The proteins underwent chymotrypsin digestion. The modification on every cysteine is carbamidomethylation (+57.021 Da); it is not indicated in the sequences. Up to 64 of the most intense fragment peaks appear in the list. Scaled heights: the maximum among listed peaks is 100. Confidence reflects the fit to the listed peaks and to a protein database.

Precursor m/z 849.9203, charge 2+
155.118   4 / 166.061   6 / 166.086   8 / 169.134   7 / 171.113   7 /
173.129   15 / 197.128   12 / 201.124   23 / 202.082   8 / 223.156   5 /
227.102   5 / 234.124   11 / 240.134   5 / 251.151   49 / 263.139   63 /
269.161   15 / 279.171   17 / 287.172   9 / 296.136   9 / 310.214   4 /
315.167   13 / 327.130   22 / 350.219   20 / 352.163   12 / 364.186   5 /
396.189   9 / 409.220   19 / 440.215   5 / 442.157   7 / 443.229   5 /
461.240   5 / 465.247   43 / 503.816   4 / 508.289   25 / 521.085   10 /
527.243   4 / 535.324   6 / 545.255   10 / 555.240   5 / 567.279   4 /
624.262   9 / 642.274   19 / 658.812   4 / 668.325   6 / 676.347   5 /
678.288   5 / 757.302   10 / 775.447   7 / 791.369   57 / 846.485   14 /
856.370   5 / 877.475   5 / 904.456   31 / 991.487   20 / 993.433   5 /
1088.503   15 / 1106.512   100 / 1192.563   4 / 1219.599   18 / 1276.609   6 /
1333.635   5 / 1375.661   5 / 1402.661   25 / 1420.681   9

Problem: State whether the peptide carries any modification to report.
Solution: No, there is none to report.

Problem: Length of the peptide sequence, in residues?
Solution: Its length is 16 residues.

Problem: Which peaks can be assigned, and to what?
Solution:
  166.086 y1
  171.113 int IG
  173.129 int LS-28
  201.124 int LS
  202.082 int GGS
  223.156 a2
  251.151 b2
  279.171 y2
  315.167 int IGGS
  327.130 int DPN
  350.219 b3
  352.163 int HVD
  440.215 int PNDL
  442.157 int DPND
  465.247 b4
  527.243 int PNDLS
  642.274 int PNDLSD
  658.812 b13-17^2+
  676.347 b6
  791.369 b7
  904.456 b8
  991.487 b9
  1088.503 b10-18
  1106.512 b10
  1219.599 b11
  1276.609 b12
  1333.635 b13
  1402.661 b14-18
  1420.681 b14

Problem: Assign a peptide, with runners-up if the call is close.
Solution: LHVDPNDLSDIGGSIF
Probability correct: 99%

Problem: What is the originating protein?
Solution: Lysosome-associated membrane glycoprotein 5 (lmp-2, Q9GYK0), residues 158 to 173.

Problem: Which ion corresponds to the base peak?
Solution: The identity of the m/z 1106.512 peak is b10: the first 10 residues (LHVDPNDLSD), charge 1+.

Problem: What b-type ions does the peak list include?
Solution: b2, b3, b4, b6, b7, b8, b9, b10, b11, b12, b13 and b14.